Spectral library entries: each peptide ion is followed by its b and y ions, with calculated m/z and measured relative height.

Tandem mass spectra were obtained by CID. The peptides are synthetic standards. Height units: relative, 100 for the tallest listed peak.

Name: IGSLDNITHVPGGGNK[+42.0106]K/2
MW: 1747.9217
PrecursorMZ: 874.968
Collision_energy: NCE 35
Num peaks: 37
317.218 2 y2
431.261 1 y3
468.257 2 y9++
486.256 3 b5
488.283 2 y4
518.780 2 y10++
525.783 2 b10++
545.304 3 y5
575.322 1 y11++
600.299 2 b6
602.326 5 y6
602.820 2 b12++
631.330 2 b13++
632.344 6 y12++
689.857 4 y13++
699.378 100 y7
713.383 4 b7
716.863 2 b15++
746.399 4 y14++
789.915 5 y15++
798.447 19 y8
801.915 6 b16++
814.430 3 b8
818.426 8 y16++
935.506 12 y9
951.489 16 b9
1036.553 19 y10
1050.558 80 b10
1147.611 3 b11
1149.637 4 y11
1204.632 2 b12
1261.654 1 b13
1263.680 7 y12
1318.675 1 b14
1378.707 2 y13
1432.718 3 b15
1602.823 2 b16

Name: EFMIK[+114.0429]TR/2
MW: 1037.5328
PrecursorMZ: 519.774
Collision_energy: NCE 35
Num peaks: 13
175.119 33 y1
276.167 100 y2
277.118 50 b2
316.198 30 y4++
381.718 50 y5++
408.159 39 b3
432.718 1 b6++
455.252 20 y6++
631.389 91 y4
762.429 77 y5
763.381 38 b5
864.428 8 b6
909.497 2 y6

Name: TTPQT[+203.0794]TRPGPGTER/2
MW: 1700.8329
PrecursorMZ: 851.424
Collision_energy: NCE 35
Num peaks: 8
649.323 4 b11++
713.358 7 y7
732.341 4 b5
750.376 100 y12++
833.389 2 b6
989.490 2 b7
1499.745 3 y12
1527.729 3 b13

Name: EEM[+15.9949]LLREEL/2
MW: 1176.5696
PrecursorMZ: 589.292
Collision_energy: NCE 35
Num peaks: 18
259.092 5 b2
261.145 3 y2
390.187 6 y3
394.702 3 b6++
406.128 3 b3
459.223 2 b7++
460.250 8 y7++
519.212 3 b4
523.745 36 b8++
524.771 15 y8++
546.288 100 y4
632.296 9 b5
659.372 34 y5
772.456 18 y6
788.397 10 b6
917.440 6 b7
919.492 7 y7
1046.482 5 b8

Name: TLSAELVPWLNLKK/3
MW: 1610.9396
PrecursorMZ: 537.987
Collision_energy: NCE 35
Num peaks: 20
215.139 15 b2
302.171 1 b3
308.213 3 y5++
373.208 2 b4
401.253 3 y6++
449.779 78 y7++
499.313 12 y8++
502.335 17 y4
555.855 4 y9++
615.419 15 y5
620.377 6 y10++
655.895 7 y11++
699.411 100 y12++
714.403 9 b7
733.424 3 b13++
755.953 3 y13++
801.498 3 y6
898.551 20 y7
997.619 3 y8
1110.703 1 y9

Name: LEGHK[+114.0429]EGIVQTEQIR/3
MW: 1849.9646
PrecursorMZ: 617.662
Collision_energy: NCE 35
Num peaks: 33
175.119 1 y1
243.134 8 b2
288.203 7 y2
323.680 2 y5++
340.180 1 b5++
387.709 7 y6++
404.701 5 b6++
416.262 11 y3
433.212 5 b7++
437.214 19 b4
489.754 37 b8++
522.296 1 y9++
539.288 100 b9++
545.304 27 y4
586.817 4 y10++
603.317 43 b10++
646.352 67 y5
653.841 16 b11++
679.352 3 b5
707.886 6 y11++
718.362 9 b12++
774.410 68 y6
776.416 5 y12++
782.392 8 b13++
804.926 27 y13++
808.395 6 b6
838.934 8 b14++
865.416 7 b7
869.448 15 y14++
873.479 21 y7
978.500 24 b8
1043.584 1 y9
1077.569 9 b9